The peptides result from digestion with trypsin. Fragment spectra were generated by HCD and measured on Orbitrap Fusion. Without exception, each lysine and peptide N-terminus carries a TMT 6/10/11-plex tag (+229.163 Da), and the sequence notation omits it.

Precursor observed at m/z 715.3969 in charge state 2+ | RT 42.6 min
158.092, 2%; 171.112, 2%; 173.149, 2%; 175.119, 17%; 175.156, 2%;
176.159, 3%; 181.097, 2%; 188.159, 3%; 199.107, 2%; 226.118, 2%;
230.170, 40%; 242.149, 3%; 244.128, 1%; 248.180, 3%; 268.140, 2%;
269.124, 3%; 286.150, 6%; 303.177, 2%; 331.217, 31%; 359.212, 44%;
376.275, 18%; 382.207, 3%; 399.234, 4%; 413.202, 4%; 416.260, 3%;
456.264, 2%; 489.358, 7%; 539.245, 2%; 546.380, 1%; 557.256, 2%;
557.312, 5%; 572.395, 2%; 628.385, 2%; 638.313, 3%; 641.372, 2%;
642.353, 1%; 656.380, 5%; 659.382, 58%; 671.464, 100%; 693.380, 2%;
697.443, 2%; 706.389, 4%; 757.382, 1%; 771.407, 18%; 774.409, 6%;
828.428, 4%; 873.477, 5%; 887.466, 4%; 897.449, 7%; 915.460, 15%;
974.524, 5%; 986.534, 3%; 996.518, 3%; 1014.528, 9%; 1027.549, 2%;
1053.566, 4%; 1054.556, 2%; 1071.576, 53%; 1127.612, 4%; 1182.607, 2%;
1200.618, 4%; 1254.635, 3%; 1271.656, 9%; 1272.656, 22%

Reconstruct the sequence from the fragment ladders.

The 2+ precursor ion, m/z 715.3969, has neutral mass 1428.779 Da.

y fragments, read from the C-terminus, starting with one water and one proton (19.018):
y1 175.119: +156.101 = R
y2 303.177: +128.058 = Q
y3 416.260: +113.083 = L/I
y? 659.382: +243.122 = a gap consistent with R + S
y? 774.409: +115.027 = D
y? 873.477: +99.068 = V
y? 974.524: +101.047 = T
y? 1071.576: +97.052 = P
Whole peptide (MH+) minus the last y ion: 358.21 = E with the terminal +229.16

The b series is read from the N-terminus and starts from a proton (1.007):
b1 359.212: +358.205 = E with the terminal +229.16
b2 456.264: +97.052 = P
b3 557.312: +101.048 = T
b4 656.380: +99.068 = V
b5 771.407: +115.027 = D
b6 828.428: +57.021 = G
b7 915.460: +87.032 = S
b8 1014.528: +99.068 = V
b9 1127.612: +113.084 = L/I
Delta (MH+ - H2O - last b): 284.16 = a gap consistent with Q + R

EPTVDGSVLQR matches; calculated mass 1428.778 Da. The masses do not tell L from I, so that choice is not read from the ladders.

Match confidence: very high, 99%
Fragment matches: 175.119 y1 +R; 303.177 y2 +Q; 416.260 y3 +L; 659.382 y6 +GSV; 774.409 y7 +D; 873.477 y8 +V; 974.524 y9 +T; 1071.576 y10 +P; 359.212 b1 +E; 456.264 b2 +P; 557.312 b3 +T; 656.380 b4 +V; 771.407 b5 +D; 828.428 b6 +G; 915.460 b7 +S; 1014.528 b8 +V; 1127.612 b9 +L; 158.092 y1-NH3; 286.150 y2-NH3; 399.234 y3-NH3; 641.372 y6-H2O; 642.353 y6-NH3; 757.382 y7-NH3; 1053.566 y10-H2O; 1054.556 y10-NH3; 897.449 b7-H2O; 996.518 b8-H2O; 331.217 a1; 628.385 a4; 887.466 a7; 986.534 a8; 706.389 parent-H2O^2+; 171.112 int PT-CO; 181.097 int PT-H2O; 199.107 int PT; 226.118 int GSV-H2O; 242.149 int LQ; 244.128 int GSV; 413.202 int PTVD; 557.256 int PTVDGS; 230.170 cleaved tag